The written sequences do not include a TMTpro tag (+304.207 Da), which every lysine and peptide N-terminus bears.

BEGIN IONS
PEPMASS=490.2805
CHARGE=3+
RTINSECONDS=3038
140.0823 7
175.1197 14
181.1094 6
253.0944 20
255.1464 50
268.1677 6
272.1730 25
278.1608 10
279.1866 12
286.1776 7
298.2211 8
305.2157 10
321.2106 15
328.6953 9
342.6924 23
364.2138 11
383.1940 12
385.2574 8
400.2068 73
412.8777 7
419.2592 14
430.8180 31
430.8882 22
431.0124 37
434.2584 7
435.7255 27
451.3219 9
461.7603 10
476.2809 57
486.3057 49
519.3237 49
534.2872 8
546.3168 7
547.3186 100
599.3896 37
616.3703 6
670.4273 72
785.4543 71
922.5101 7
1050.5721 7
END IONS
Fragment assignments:
y1+: 175.1197
y2+: 272.1730
y3+: 385.2574
y4+: 486.3057
y5+: 599.3896
y6+: 670.4273
y7+: 785.4543
y8+: 922.5101
y8++: 461.7603
y10+: 1050.5721
b1+: 419.2592
b2+: 476.2809
b3+: 547.3186
b4++: 342.6924
b5++: 400.2068
b6++: 435.7255
y2-NH3+: 255.1464
a3+: 519.3237
HD internal: 253.0944
AIT-H2O internal: 268.1677
AIT internal: 286.1776
whole tag: 305.2157
Peptide matches:
1. NGAHDAITIPR - confident
Modified residues: only the fixed ones
Precursor error: +5.3 ppm
Matched intensity: 77%
Bond coverage: 10 of 10
Organism: Mus musculus
Order taken from the database: none

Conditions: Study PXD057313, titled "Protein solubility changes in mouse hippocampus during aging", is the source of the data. Sample organism: Mus musculus. Sample details: run type: fraction series; material: hippocampus; fraction: 34. Protease used: trypsin. How were the spectra acquired? On Orbitrap Exploris 480, using HCD.